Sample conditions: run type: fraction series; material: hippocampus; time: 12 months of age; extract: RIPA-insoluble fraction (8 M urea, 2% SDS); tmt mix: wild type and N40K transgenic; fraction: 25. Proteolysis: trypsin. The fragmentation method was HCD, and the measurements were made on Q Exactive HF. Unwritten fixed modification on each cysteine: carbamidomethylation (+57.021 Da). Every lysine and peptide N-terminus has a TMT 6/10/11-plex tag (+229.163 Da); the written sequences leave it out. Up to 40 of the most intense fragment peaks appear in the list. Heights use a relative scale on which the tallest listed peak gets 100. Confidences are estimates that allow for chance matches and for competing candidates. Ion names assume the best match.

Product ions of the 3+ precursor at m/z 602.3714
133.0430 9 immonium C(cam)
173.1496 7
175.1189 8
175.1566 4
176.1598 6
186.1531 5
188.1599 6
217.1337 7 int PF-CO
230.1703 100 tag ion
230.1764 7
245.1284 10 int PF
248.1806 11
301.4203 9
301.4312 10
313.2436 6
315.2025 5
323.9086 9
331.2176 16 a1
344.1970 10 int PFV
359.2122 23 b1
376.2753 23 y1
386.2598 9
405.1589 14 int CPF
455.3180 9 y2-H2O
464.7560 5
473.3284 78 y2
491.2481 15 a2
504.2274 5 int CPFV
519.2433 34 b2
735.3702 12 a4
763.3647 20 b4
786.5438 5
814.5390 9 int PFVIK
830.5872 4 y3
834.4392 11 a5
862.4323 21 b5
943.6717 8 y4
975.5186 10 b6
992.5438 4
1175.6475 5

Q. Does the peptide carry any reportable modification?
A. No, there is none to report.

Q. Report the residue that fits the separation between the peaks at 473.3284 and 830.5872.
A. Between the peaks lies a gap of 357.2588, matching lysine (K) with a TMT 6/10/11-plex tag, for which the residue mass is 357.2579.

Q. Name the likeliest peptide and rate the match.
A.
  ECPFVIKPK (99%)

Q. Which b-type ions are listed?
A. b1, b2, b4, b5 and b6.

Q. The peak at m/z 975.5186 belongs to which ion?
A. The identity of the m/z 975.5186 peak is b6: the first 6 residues (ECPFVI), charge 1+.

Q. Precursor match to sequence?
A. Calculation gives m/z 602.3703, hence an error of +1.9 ppm.

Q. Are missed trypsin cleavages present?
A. None.